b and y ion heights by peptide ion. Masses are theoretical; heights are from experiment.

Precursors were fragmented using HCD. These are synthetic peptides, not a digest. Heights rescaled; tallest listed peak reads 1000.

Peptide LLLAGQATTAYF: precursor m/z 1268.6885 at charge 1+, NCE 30
227.175: 931 "b2"
329.150: 276 "y2"
340.259: 871 "b3"
411.297: 606 "b4"
468.318: 246 "b5"
596.377: 685 "b6"
667.414: 1000 "b7"
768.461: 271 "b8"
869.509: 156 "b9"
940.546: 214 "b10"

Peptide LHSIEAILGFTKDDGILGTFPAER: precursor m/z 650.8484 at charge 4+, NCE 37
175.119: 176 "y1"
236.629: 180 "y4²⁺"
251.150: 402 "b2"
304.162: 22 "y2"
310.164: 55 "y5²⁺"
326.177: 11 "b6²⁺"
338.182: 138 "b3"
375.199: 98 "y3"
382.719: 7 "b7²⁺"
451.266: 28 "b4"
472.251: 1000 "y4"
580.309: 82 "b5"
619.320: 213 "y5"
651.346: 387 "b6"
709.867: 9 "y13²⁺"
720.367: 124 "y6"
760.391: 75 "y14²⁺"
764.430: 249 "b7"
770.904: 16 "b14²⁺"
777.389: 509 "y7"
799.415: 82 "b15²⁺"
855.957: 25 "b16²⁺"
862.436: 17 "y16²⁺"
877.514: 78 "b8"
890.473: 119 "y8"
934.536: 52 "b9"
1003.557: 9 "y9"
1060.579: 26 "y10"
1081.604: 36 "b10"
1175.605: 11 "y11"
1175.618: 11 "y22²⁺"
1182.652: 19 "b11"
1290.632: 20 "y12"
1597.822: 8 "b15"

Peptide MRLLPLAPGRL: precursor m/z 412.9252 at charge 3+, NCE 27
132.102: 22 "y1"
201.120: 46 "b3²⁺"
221.642: 410 "y4²⁺"
257.161: 34 "y5²⁺"
257.662: 30 "b4²⁺"
306.189: 297 "b5²⁺"
345.224: 87 "y3"
362.229: 15 "y7²⁺"
362.731: 42 "b6²⁺"
398.249: 37 "b7²⁺"
401.233: 30 "b3"
442.277: 1000 "y4"
513.314: 271 "y5"
514.317: 467 "b4"
611.370: 19 "b5"
626.398: 57 "y6"
723.451: 25 "y7"
724.454: 435 "b6"
795.491: 141 "b7"

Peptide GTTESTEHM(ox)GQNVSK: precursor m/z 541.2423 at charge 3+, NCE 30
147.113: 88 "y1"
159.076: 183 "b2"
234.145: 226 "y2"
458.719: 100 "y8²⁺"
523.240: 103 "y9²⁺"
573.764: 198 "y10²⁺"
617.280: 872 "y11²⁺"
681.801: 431 "y12²⁺"
732.325: 1000 "y13²⁺"
779.372: 99 "y7"